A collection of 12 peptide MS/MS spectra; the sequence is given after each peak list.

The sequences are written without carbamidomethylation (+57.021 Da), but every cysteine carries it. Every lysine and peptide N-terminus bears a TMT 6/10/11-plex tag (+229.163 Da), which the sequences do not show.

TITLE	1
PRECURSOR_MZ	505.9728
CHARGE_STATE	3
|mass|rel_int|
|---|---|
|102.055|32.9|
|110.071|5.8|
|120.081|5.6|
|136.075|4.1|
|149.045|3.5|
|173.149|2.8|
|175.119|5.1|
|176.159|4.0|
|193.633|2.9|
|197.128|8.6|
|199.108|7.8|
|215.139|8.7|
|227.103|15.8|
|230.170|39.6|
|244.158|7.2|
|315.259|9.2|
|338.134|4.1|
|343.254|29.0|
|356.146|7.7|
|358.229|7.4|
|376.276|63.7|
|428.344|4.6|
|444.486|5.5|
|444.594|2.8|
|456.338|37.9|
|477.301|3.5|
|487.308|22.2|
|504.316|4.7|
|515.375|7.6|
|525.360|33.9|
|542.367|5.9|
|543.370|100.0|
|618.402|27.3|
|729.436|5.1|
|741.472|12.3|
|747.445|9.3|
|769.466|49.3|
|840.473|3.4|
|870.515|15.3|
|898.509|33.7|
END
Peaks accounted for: imm E at 102.055, internal PE-CO at 199.108, internal PE at 227.103, cleaved tag at 230.170, y2-H2O++ at 244.158, a1 at 315.259, internal PEE-H2O at 338.134, b1 at 343.254, internal PEE at 356.146, y1 at 376.276, a2 at 428.344, b2 at 456.338, y2-H2O at 487.308, a3 at 515.375, b3-H2O at 525.360, b3 at 543.370, y3 at 618.402, y4-H2O at 729.436, a5 at 741.472, y4 at 747.445, b5 at 769.466, a6 at 870.515, b6 at 898.509
Putative peptide: ILSPEEIEK 0.99
Mods: only the fixed ones; Monoisotopic mass: 1514.8962 Da; Source protein: Proteasome subunit alpha type-7 (Psma7, P48004); Order not shown by the fragments: P4-E5, I7-E8

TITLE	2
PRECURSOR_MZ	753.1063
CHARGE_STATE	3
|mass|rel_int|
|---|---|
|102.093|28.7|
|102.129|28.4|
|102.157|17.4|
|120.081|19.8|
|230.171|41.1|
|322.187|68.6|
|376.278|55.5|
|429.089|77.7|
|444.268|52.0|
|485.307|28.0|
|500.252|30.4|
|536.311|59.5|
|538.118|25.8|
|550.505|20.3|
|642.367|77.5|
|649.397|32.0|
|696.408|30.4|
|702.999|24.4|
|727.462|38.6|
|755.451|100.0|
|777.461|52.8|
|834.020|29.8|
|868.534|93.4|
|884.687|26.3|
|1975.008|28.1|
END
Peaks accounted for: imm F at 120.081, cleaved tag at 230.171, y1 at 376.278, b2 at 444.268, internal PPGFT at 500.252, y2 at 536.311, b4 at 642.367, y3 at 649.397, a5 at 727.462, b5 at 755.451, y5 at 777.461, b6 at 868.534
Putative peptide: DVPTILPPGFTIGAICK 0.99
Mods: only the fixed ones; Monoisotopic mass: 2256.2958 Da; Source protein: Porphobilinogen deaminase (Hmbs, P19356); Order not shown by the fragments: D1-V2, P3-T4, P7-I12, G13-A14

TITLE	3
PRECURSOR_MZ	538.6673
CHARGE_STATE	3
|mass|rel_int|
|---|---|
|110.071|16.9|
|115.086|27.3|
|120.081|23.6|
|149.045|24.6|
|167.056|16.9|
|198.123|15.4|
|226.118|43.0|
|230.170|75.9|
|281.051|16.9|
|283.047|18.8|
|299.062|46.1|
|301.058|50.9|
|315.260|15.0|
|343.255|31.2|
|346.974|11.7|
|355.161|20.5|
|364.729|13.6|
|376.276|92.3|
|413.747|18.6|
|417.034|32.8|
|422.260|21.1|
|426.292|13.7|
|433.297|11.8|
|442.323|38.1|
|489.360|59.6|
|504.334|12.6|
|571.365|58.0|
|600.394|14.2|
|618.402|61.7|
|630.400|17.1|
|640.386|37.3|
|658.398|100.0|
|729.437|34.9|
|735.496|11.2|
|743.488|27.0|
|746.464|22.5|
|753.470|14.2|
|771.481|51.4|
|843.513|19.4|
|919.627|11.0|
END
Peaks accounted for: internal PQ-CO at 198.123, internal PQ at 226.118, cleaved tag at 230.170, a1 at 315.260, b1 at 343.255, internal PQE at 355.161, y4-H2O++ at 364.729, y1 at 376.276, y5-NH3++ at 413.747, y5++ at 422.260, b2 at 442.323, y2 at 489.360, b3 at 571.365, y3-H2O at 600.394, y3 at 618.402, a4 at 630.400, b4-H2O at 640.386, b4 at 658.398, y4-NH3 at 729.437, a5 at 743.488, y4 at 746.464, b5-H2O at 753.470, b5 at 771.481, y5 at 843.513
Putative peptide: LVESLPQEIK 0.99
Mods: only the fixed ones; Monoisotopic mass: 1612.9806 Da; Source protein: Large ribosomal subunit protein bL12m (Mrpl12, D3ZXF9); Order not shown by the fragments: none

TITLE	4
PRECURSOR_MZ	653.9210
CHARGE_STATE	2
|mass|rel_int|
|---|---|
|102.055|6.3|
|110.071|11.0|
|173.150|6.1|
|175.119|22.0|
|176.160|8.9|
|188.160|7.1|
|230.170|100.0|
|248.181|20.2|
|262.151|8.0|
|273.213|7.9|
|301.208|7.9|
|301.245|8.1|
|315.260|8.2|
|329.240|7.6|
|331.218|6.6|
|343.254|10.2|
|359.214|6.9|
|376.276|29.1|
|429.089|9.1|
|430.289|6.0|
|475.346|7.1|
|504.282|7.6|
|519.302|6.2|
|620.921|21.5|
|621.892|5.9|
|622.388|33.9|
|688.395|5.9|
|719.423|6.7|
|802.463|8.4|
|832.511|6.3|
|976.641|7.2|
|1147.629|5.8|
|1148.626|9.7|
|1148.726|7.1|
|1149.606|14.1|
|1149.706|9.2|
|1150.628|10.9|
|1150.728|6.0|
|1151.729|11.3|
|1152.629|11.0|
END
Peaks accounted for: cleaved tag at 230.170, b1 at 331.218, y1 at 376.276, y2 at 475.346, b3 at 519.302, b5 at 719.423, b6 at 832.511, y7 at 976.641
Putative peptide: TSTISLVK 0.90
Mods: only the fixed ones; Monoisotopic mass: 1305.8273 Da; Source protein: RNA exonuclease 4 (Rexo4, F7ESM1); Order not shown by the fragments: S2-T3, I4-S5

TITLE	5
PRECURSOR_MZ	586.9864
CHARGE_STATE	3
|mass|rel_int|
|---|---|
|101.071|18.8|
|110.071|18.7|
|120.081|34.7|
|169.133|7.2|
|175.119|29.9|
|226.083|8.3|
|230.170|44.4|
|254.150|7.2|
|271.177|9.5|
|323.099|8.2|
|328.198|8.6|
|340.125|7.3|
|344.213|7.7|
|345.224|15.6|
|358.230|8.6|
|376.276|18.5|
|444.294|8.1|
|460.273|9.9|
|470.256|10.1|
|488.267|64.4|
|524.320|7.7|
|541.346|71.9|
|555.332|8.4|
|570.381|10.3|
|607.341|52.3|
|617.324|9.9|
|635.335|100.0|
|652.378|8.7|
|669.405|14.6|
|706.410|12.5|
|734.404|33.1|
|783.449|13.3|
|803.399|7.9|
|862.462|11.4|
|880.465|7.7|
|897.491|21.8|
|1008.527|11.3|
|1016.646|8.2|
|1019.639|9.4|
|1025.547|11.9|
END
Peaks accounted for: imm Q at 101.071, imm F at 120.081, y1 at 175.119, cleaved tag at 230.170, internal PVG at 254.150, y5++ at 271.177, y3-NH3 at 328.198, b2 at 344.213, y3 at 345.224, y4 at 444.294, a4 at 460.273, b4-H2O at 470.256, b4 at 488.267, y5-NH3 at 524.320, y5 at 541.346, a5 at 607.341, b5-H2O at 617.324, b5 at 635.335, y6-NH3 at 652.378, y6 at 669.405, a6 at 706.410, b6 at 734.404, y7 at 783.449, b7 at 862.462, y8-NH3 at 880.465, y8 at 897.491, y9-NH3 at 1008.527, y9 at 1025.547
Putative peptide: GGGSFVQNNQPVGLR 0.99
Mods: only the fixed ones; Monoisotopic mass: 1757.9376 Da; Source protein: Kinesin-1 heavy chain (Kif5b, Q2PQA9); Order not shown by the fragments: G1-G2, G3-S4, G13-L14

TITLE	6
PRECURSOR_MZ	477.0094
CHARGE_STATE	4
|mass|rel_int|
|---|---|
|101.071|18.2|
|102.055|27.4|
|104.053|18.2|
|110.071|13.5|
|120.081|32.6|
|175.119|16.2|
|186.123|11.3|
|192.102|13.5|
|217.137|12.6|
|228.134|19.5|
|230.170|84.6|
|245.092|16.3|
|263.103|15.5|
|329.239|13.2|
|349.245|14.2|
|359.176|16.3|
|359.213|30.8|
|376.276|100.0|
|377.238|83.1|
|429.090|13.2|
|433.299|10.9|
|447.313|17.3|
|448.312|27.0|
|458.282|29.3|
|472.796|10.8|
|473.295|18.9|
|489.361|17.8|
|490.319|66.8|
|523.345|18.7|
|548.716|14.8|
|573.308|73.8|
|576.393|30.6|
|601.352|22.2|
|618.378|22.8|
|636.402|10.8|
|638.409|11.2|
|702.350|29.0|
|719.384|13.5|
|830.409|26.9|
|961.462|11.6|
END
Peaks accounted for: imm Q at 101.071, imm E at 102.055, imm M at 104.053, internal LN at 228.134, cleaved tag at 230.170, internal MLN at 359.176, b1 at 359.213, y1 at 376.276, b2 at 458.282, y2-NH3 at 473.295, y2 at 490.319, b3 at 573.308, y3-NH3 at 601.352, y3 at 618.378, b4 at 702.350, b5 at 830.409
Putative peptide: EVDEQMLNVQNK 0.99
Mods: only the fixed ones; Monoisotopic mass: 1904.0079 Da; Order not shown by the fragments: M6-V9

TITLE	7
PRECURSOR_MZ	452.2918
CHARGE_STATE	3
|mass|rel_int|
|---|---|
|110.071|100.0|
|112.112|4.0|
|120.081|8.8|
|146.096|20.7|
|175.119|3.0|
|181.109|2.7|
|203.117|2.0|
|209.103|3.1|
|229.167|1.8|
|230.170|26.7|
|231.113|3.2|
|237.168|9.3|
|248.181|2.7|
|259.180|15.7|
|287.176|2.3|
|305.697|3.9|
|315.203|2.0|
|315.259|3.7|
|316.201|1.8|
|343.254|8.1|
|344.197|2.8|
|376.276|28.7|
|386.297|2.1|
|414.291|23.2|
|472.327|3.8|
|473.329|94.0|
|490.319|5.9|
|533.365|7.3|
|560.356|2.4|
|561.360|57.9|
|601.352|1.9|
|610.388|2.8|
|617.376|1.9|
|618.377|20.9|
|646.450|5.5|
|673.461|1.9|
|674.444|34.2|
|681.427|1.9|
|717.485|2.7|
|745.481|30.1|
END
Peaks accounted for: imm H at 110.071, imm F at 120.081, internal AH-CO at 181.109, internal AH at 209.103, cleaved tag at 230.170, y2++ at 237.168, y3++ at 305.697, a1 at 315.259, b1 at 343.254, y1 at 376.276, a2 at 386.297, b2 at 414.291, y2 at 473.329, a3 at 533.365, b3 at 561.360, y3 at 610.388, a4 at 646.450, b4 at 674.444, y4 at 681.427, a5 at 717.485, b5 at 745.481
Putative peptide: LAFIAHPK 0.99
Mods: only the fixed ones; Monoisotopic mass: 1353.8538 Da; Order not shown by the fragments: none

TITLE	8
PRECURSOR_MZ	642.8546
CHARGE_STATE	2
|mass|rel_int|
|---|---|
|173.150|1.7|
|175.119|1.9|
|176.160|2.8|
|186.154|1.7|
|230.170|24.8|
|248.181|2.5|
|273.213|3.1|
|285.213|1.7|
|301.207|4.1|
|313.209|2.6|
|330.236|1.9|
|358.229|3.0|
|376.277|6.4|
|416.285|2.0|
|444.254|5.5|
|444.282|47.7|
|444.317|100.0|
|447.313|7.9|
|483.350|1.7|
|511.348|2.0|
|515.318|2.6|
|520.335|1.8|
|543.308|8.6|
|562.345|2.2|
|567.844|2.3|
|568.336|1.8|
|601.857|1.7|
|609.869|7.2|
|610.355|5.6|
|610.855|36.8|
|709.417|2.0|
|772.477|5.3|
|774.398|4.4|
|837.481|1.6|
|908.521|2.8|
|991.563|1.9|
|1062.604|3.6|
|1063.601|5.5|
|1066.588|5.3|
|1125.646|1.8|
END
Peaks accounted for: y1 at 376.277, y2 at 447.313, y3 at 562.345, y4 at 709.417, y5 at 837.481, y6 at 908.521
Putative peptide: M[Oxidation]AQFDAK 0.90
Mods: oxidation on M1; Monoisotopic mass: 1283.6950 Da; Order not shown by the fragments: none

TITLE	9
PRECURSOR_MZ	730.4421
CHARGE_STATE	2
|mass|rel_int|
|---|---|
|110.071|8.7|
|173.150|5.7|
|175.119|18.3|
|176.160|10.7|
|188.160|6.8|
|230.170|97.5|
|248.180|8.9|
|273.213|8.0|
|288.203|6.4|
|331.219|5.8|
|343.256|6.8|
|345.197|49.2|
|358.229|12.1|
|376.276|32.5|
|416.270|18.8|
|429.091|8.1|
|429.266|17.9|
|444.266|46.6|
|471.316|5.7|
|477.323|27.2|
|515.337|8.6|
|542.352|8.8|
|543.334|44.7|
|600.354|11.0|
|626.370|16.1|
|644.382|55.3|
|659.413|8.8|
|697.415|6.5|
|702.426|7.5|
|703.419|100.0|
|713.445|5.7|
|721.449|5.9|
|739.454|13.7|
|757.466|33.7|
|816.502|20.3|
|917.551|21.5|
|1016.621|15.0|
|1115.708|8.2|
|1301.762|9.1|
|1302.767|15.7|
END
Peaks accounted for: cleaved tag at 230.170, b1 at 345.197, y1 at 376.276, a2 at 416.270, b2 at 444.266, y2 at 477.323, a3 at 515.337, b3 at 543.334, b4-H2O at 626.370, b4 at 644.382, y4 at 703.419, b5-H2O at 739.454, b5 at 757.466, y5 at 816.502, y6 at 917.551, y7 at 1016.621
Putative peptide: DVVTLPETK 0.99
Mods: only the fixed ones; Monoisotopic mass: 1458.8699 Da; Source protein: Microtubule-associated protein 4 (Map4, Q5M7W5); Order not shown by the fragments: P6-E7

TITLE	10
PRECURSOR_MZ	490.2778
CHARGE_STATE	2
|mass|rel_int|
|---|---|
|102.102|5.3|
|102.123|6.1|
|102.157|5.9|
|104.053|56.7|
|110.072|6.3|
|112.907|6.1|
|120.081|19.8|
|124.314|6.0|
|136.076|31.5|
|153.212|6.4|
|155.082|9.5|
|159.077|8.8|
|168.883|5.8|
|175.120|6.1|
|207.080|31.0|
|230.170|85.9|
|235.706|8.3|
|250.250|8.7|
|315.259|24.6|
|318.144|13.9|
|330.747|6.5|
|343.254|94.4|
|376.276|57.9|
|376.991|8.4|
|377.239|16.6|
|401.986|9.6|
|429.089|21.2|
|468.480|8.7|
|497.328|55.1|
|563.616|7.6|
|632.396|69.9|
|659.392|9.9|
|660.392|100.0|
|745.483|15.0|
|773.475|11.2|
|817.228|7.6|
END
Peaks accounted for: imm M at 104.053, imm Y at 136.076, internal PG at 155.082, y2 at 207.080, cleaved tag at 230.170, a1 at 315.259, internal PGY at 318.144, b1 at 343.254, b3 at 497.328, a4 at 632.396, b4 at 660.392, a5 at 745.483, b5 at 773.475
Putative peptide: LPGYLMG 0.85
Mods: only the fixed ones; Monoisotopic mass: 978.5411 Da; Source protein: Oligosaccharyltransferase complex subunit OSTC (Ostc, B0K025); Order not shown by the fragments: P2-G3, M6-G7

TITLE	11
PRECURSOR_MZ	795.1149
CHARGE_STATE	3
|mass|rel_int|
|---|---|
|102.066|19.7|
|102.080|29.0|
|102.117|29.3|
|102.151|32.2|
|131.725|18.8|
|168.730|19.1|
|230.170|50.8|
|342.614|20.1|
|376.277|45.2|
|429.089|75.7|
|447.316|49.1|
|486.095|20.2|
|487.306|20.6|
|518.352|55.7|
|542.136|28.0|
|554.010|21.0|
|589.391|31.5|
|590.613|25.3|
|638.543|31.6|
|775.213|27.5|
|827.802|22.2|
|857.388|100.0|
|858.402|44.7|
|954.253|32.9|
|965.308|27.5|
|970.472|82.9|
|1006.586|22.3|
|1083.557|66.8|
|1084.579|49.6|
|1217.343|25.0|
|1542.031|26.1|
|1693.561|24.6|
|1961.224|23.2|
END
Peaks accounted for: cleaved tag at 230.170, y1 at 376.277, y2 at 447.316, y3 at 518.352, y4 at 589.391, b5 at 857.388, b6 at 970.472, b7 at 1083.557
Putative peptide: SYDFDLIIIGGGSGGLAAAK 0.90
Mods: only the fixed ones; Monoisotopic mass: 2382.3201 Da; Source protein: Thioredoxin reductase 1, cytoplasmic (Txnrd1, O89049); Order not shown by the fragments: S1-D5, I8-L16

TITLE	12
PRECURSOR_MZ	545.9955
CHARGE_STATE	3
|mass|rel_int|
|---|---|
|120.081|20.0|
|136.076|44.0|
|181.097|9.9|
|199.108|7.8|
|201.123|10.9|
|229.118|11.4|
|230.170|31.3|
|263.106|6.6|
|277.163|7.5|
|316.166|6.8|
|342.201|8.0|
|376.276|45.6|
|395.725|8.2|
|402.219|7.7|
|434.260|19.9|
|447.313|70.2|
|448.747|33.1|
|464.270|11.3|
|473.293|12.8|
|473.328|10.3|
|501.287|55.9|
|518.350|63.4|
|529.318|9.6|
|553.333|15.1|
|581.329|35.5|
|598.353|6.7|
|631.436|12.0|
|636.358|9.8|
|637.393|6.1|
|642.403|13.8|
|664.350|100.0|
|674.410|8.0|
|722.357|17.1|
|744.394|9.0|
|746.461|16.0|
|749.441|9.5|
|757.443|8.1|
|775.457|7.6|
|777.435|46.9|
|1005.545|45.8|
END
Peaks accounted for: imm Y at 136.076, internal LD-CO at 201.123, internal LD at 229.118, cleaved tag at 230.170, internal ILD at 342.201, y1 at 376.276, b2 at 402.219, y2 at 447.313, a3 at 473.293, b3 at 501.287, y3 at 518.350, y4 at 631.436, a4 at 636.358, y10-H2O++ at 637.393, b4 at 664.350, y5 at 746.461, a5 at 749.441, b5 at 777.435, b7 at 1005.545
Putative peptide: DGVYILDLAAK 0.99
Mods: only the fixed ones; Monoisotopic mass: 1634.9649 Da; Source protein: ATP-citrate synthase (Acly, P16638); Order not shown by the fragments: D1-G2

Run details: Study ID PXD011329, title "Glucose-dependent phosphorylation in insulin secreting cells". The biological material was derived from Rattus norvegicus. RIPA lysis, TCEP reduction, iodoacetamide alkylation, methanol/chloroform precipitation, trypsin/LysC digestion, TMT10plex labelling and pooling, TiO2 phosphopeptide enrichment; nano RP-LC MS/MS on an LTQ Orbitrap Elite with C18 PepMap columns. Proteins were subjected to digestion with trypsin. MS used: LTQ Orbitrap Elite.